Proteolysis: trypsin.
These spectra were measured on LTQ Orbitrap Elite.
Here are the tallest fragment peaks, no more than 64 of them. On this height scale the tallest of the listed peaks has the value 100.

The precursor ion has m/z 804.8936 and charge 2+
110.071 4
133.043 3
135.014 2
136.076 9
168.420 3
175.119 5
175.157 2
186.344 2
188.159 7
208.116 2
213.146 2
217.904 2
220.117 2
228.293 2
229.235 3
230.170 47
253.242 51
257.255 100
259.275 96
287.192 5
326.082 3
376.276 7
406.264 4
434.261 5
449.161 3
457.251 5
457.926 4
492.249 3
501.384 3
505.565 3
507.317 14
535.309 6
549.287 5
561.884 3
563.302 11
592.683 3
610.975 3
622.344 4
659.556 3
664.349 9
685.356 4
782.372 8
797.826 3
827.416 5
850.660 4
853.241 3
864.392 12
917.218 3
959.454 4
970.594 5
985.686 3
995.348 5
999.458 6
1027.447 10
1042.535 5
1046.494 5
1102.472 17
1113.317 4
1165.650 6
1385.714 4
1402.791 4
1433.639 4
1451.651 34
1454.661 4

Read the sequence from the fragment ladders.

The precursor m/z of 804.8936 at charge 2+ translates to a neutral mass of 1607.773 Da.

y series (read from the C-terminus; start 19.018, water plus a proton):
y1 376.276: +357.258 = K(+229.16)
y2 507.317: +131.041 = M
y3 622.344: +115.027 = D
y4 782.372: +160.028 = C(+57.02)
y6 1046.494: +264.122 = a gap that may be T + Y (this step gives no order)
Last y -> MH+ (whole peptide): 562.29 = a gap that may be M(+15.99) + W, after taking off the terminal +229.16 (this step gives no order)

Starting from a proton (1.007), the b series reads from the N-terminus:
b1 287.192: +286.185 = G with the terminal +229.16
b2 434.261: +147.069 = F
b3 563.302: +129.041 = E
b4 664.349: +101.047 = T
b5 827.416: +163.067 = Y
b7 1102.472: +275.056 = a gap that may be C(+57.02) + D (this step gives no order)
Subtract the last b ion from the whole peptide (MH+, less water): 488.30 = a gap that may be K(+229.16) + M (this step gives no order)

matched_peptide = (+229.16)-GFETYC(+57.02)DMK(+229.16); calculated_mass = 1607.773 Da.

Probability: 0.99
Fragment matches:
y1	376.276
y2	507.317
y3	622.344
y4	782.372
y6	1046.494
b1	287.192
b2	434.261
b3	563.302
b4	664.349
b5	827.416
b7	1102.472
a2	406.264
a3	535.309
Imm-C(cam)	133.043
Imm-Y	136.076
cleaved tag	230.170